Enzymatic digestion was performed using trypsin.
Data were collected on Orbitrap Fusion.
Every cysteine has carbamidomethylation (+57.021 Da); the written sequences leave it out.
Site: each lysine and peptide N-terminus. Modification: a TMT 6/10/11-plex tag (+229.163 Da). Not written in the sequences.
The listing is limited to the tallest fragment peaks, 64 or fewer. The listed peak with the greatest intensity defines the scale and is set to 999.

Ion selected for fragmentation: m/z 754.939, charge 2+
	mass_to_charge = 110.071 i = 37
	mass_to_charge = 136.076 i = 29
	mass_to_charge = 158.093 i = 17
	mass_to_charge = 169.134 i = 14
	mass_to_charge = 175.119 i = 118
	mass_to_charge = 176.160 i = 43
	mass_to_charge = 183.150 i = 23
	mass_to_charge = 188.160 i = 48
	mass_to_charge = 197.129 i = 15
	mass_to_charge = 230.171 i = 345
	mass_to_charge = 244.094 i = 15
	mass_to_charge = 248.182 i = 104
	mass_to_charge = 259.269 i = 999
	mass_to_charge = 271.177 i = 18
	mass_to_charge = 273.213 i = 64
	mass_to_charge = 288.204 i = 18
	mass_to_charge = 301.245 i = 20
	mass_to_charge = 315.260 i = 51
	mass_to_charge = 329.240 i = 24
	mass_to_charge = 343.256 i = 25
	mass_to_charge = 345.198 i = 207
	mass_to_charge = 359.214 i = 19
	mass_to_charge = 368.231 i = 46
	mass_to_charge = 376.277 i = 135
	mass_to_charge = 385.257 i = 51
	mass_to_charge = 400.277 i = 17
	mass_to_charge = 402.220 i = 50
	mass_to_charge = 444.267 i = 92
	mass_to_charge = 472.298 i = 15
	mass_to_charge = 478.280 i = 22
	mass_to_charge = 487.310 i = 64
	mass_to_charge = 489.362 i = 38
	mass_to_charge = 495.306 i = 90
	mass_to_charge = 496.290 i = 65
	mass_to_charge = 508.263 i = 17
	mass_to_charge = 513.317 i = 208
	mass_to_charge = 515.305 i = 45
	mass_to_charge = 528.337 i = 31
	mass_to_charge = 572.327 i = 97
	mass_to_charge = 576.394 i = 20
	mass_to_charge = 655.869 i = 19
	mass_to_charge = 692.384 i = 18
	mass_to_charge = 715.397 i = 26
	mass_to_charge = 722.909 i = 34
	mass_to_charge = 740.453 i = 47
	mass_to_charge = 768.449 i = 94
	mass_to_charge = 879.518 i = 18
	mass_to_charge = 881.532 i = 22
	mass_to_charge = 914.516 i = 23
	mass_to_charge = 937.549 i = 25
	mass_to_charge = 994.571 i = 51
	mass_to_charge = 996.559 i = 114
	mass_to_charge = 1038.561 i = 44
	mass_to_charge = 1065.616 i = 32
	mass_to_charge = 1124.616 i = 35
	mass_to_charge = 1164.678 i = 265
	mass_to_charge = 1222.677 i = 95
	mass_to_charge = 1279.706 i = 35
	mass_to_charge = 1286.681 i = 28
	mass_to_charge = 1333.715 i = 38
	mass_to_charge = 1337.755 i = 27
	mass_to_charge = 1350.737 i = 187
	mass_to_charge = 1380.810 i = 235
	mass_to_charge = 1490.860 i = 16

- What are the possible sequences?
    N(deam)GIGPVIDQPIR, probability 99%

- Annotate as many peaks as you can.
  - 230.171: cleaved tag
- 1164.678: y11
- 513.317: y4
- 345.198: b1
- 175.119: y1
- 996.559: b8
- 572.327: b4
- 768.449: b6
- 495.306: y4-H2O
- 496.290: y4-NH3
- 487.310: a3
- 385.257: y3
- 994.571: y9
- 402.220: b2
- 740.453: a6
- 368.231: y3-NH3
- 515.305: b3
- 1124.616: b9
- 937.549: y8
- 881.532: b7
- 288.204: y2
- 271.177: y2-NH3
- 158.093: y1-NH3